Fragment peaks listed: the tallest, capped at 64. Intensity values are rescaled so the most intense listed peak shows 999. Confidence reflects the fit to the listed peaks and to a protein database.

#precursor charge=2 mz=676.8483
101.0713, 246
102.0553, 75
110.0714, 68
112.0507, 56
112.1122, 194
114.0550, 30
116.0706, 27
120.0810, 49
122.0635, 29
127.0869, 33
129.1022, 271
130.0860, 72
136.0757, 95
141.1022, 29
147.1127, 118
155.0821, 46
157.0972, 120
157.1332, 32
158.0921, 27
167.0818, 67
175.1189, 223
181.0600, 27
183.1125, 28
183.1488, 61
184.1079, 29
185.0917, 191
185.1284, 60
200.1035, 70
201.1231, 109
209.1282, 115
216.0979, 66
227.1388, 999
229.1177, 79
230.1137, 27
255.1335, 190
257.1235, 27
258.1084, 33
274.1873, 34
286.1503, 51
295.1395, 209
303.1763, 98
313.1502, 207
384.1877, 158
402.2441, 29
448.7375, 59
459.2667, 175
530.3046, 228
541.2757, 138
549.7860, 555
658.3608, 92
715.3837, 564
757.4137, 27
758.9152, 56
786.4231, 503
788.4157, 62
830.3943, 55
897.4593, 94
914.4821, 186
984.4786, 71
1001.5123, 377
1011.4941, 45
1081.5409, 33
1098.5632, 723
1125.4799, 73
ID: [+26.0157]-DLPSQAGQAGVQR (85%); or something else (15%)
Modified residues: an acetaldehyde adduct on the N-terminus
Calculated monoisotopic mass: 1351.6844 Da
Share of listed intensity explained: 79%
Bonds covered: 11 of 12
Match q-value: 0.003
From protein: Uncharacterized protein (D9Q98_003956, A0A9D4YXY1)
Protein positions: 72-84
Taxon: Chlorella vulgaris
Residues whose order the peaks leave open: D1-L2
Fragment annotation: 227.14 a2, 1098.56 y11, 715.38 y7, 549.79 y11^2+, 786.42 y8, 1001.51 y10, 129.10 int GV-CO, 101.07 imm Q, 530.30 y5, 175.12 y1, 295.14 int PSQ-H2O, 313.15 int PSQ, 185.09 int PS, 255.13 b2, 914.48 y9, 459.27 y4, 384.19 int PSQA, 541.28 y11-NH3^2+, 157.10 int GV, 303.18 y2, 897.46 y9-NH3, 658.36 y6, 984.48 y10-NH3, 200.10 int QA, 167.08 int PS-H2O, 216.10 int SQ, 286.15 y2-NH3, 1081.54 y11-NH3, 114.06 a1, 402.24 y3, 158.09 y1-NH3, 257.12 int QAG

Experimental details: Species: Chlorella vulgaris. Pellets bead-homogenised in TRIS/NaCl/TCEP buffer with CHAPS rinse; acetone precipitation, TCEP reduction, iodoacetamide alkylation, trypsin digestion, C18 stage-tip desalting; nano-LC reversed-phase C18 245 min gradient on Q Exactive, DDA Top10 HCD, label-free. Protein cleavage by trypsin. The fragmentation method was HCD, and the measurements were made on Q Exactive.